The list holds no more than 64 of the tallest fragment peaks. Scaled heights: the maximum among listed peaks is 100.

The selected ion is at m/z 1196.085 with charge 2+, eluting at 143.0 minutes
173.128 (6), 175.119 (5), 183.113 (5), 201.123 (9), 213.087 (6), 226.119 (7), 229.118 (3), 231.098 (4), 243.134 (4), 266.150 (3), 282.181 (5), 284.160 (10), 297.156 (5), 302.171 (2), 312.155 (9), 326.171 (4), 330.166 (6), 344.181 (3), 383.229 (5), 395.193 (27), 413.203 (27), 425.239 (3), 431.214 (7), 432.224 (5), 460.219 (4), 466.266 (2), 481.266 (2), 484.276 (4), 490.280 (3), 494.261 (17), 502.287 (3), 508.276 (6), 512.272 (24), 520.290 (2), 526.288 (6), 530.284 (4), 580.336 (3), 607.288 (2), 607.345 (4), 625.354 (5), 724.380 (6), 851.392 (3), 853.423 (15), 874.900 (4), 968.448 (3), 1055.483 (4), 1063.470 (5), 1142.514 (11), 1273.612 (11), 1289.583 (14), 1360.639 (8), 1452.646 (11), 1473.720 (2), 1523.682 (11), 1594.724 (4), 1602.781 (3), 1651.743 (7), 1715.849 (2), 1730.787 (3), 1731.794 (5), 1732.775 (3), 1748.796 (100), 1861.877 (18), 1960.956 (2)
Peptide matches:
1) ETVTVLPGAAYFSSDESFAMIR | secure, 99%
Mods: none
Calculated mass: 2390.1464 Da
Intensity explained: 70%
Bonds covered: 17 of 21
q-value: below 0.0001
Order not fixed by the main ion series: E1-T2, S17-F18, A19-I21
Peak identities: 175.12: y1 +R; 490.28: y4 +AMI; 724.38: y6 +SF; 853.42: y7 +E; 968.45: y8 +D; 1055.48: y9 +S; 1142.51: y10 +S; 1289.58: y11 +F; 1452.65: y12 +Y; 1523.68: y13 +A; 1594.72: y14 +A; 1651.74: y15 +G; 1748.80: y16 +P; 874.90: y16(2+); 1861.88: y17 +L; 1960.96: y18 +V; 231.10: b2 +ET; 330.17: b3 +V; 431.21: b4 +T; 530.28: b5 +V; 1730.79: y16-H2O; 213.09: b2-H2O; 312.16: b3-H2O; 413.20: b4-H2O; 512.27: b5-H2O; 625.35: b6-H2O; 302.17: a3; 502.29: a5; 173.13: int TV-CO; 183.11: int TV-H2O; 201.12: int TV; 226.12: int PGA; 297.16: int PGAA; 460.22: int PGAAY; 607.29: int PGAAYF; 1731.79: y16-H2O 13C

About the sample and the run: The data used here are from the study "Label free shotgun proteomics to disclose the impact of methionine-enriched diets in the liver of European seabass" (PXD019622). The sample comes from Dicentrarchus labrax. Sample details: material: liver; time: 85 days of feeding. The sample was digested using trypsin. Run on Q Exactive.